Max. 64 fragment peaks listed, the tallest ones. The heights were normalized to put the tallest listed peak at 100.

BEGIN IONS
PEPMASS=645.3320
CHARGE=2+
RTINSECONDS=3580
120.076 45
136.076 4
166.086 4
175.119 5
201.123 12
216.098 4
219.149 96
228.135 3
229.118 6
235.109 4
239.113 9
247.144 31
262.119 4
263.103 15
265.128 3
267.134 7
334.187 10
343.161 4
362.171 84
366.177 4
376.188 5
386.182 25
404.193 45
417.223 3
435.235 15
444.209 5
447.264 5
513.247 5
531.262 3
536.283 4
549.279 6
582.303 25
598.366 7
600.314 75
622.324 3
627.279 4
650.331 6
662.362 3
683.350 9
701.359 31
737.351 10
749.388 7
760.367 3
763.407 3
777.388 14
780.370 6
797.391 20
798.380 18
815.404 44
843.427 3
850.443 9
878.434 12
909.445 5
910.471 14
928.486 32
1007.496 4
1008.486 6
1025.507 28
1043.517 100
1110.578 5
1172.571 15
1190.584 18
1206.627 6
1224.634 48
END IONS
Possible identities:
1. VFDLNTPVHTF [near certain]
Modified residues: none
Molecular formula: C61H88N14O17
Share of listed intensity explained: 76%
Bond coverage: 9 of 10
Source protein: GATOR2 complex protein WDR59 (WDR59, Q6PJI9)
Residues: 268-278
Species: Homo sapiens
Precursor neutral mass: 1288.649 Da
Ion assignments:
166.086: y(1)
267.134: y(2)
404.193: y(3)
600.314: y(5)
701.359: y(6)
815.404: y(7)
928.486: y(8)
1043.517: y(9)
1190.584: y(10)
247.144: b(2)
362.171: b(3)
386.182: y(3)-18
582.303: y(5)-18
683.350: y(6)-18
797.391: y(7)-18
798.380: y(7)-17
910.471: y(8)-18
1025.507: y(9)-18
1172.571: y(10)-18
219.149: a(2)
201.123: int. DL-28
216.098: int. NT
228.135: int. LN
229.118: int. DL
235.109: int. FD-28
239.113: int. HT
263.103: int. FD
334.187: int. PVH
343.161: int. DLN
376.188: int. FDL
435.235: int. TPVH
444.209: int. DLNT

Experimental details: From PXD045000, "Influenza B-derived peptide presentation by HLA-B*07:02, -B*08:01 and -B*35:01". The specimen is from Homo sapiens. Experimental condition: strain: C1R.B*35:01; material: B-lymphoblastoid cells; genotype: transfected with HLA-B*35:01; treatment: uninfected; extract: HLA class I peptides immunopurified with W6/32 antibody; fraction: pool 7. Protease digestion: not performed. The instrument used was Q Exactive.